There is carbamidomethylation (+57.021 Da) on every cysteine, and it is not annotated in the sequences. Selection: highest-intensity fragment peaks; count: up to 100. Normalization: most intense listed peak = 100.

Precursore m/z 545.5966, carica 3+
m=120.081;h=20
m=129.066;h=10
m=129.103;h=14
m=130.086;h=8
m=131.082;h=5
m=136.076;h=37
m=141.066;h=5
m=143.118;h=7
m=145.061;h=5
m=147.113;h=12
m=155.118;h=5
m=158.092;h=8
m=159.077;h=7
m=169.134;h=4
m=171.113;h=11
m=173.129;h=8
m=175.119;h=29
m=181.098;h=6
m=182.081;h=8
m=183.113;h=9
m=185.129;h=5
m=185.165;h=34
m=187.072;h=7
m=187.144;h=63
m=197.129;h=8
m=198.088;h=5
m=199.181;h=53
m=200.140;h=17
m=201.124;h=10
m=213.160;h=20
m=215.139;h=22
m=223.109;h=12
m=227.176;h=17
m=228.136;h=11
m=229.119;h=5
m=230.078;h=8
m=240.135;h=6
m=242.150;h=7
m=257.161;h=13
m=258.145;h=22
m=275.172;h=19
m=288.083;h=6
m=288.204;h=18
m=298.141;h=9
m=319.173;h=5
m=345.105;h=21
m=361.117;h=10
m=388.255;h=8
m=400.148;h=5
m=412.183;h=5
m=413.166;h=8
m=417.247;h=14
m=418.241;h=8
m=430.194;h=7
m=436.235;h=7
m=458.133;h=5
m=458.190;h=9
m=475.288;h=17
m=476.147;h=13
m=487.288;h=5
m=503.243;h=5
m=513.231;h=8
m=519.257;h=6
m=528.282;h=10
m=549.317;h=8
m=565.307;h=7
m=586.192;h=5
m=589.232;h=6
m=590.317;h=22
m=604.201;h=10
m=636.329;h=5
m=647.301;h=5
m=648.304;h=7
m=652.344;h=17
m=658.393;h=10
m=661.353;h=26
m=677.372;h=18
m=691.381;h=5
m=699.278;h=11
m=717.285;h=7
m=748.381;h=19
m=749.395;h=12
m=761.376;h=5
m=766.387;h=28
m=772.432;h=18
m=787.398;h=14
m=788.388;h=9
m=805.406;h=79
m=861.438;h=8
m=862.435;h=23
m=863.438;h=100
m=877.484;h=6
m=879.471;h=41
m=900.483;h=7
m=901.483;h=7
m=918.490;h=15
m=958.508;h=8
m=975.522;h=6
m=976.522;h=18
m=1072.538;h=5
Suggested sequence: GAMGGDDLLGSADSIQK - 0.99
PTMs: none; Elemental formula: C66H111N19O27S; Intensity explained: 29%; Cleavages seen: 11 of 16; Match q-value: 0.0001
Labelled peaks:
* 129.066 = b2
* 129.103 = y1-H2O
* 130.086 = y1-NH3
* 147.113 = y1
* 230.078 = int(GGD)
* 257.161 = y2-H2O
* 258.145 = y2-NH3
* 275.172 = y2
* 288.083 = int(GDD)
* 345.105 = int(GGDD)
* 361.117 = int(MGGD)
* 388.255 = y3
* 475.288 = y4
* 586.192 = b7-H2O
* 590.317 = y5
* 604.201 = b7
* 661.353 = y6
* 699.278 = b8-H2O
* 717.285 = b8
* 748.381 = y7
* 787.398 = y8-H2O
* 788.388 = y8-NH3
* 805.406 = y8
* 900.483 = y9-H2O
* 901.483 = y9-H2O M+1
* 918.490 = y9

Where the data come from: Digestion was done with trypsin. The fragmentation method was HCD.